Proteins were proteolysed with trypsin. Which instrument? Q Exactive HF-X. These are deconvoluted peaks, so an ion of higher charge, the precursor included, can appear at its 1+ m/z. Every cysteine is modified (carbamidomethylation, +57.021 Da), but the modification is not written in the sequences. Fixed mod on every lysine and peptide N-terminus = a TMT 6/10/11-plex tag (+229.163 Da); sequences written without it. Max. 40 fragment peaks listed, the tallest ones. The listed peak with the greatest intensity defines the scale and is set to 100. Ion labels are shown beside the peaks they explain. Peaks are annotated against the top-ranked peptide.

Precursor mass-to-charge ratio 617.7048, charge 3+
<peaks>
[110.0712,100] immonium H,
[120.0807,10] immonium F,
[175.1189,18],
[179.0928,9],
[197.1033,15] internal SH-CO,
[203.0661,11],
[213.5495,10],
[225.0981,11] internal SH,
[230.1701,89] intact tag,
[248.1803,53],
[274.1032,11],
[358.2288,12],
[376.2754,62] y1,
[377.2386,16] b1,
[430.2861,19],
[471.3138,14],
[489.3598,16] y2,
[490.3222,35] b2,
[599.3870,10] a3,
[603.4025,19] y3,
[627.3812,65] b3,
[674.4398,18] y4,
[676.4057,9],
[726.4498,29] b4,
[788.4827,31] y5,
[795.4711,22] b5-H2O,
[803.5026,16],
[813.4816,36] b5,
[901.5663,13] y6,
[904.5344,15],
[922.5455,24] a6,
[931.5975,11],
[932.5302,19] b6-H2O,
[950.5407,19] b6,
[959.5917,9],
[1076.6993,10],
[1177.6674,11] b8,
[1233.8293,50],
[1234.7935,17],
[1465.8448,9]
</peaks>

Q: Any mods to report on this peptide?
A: None to report.

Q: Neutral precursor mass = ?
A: 1850.093 Da, where the mass equals 3 times (m/z − 1.00728).

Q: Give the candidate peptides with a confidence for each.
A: FIHVSHLNANIK
Conf.: very high, 99%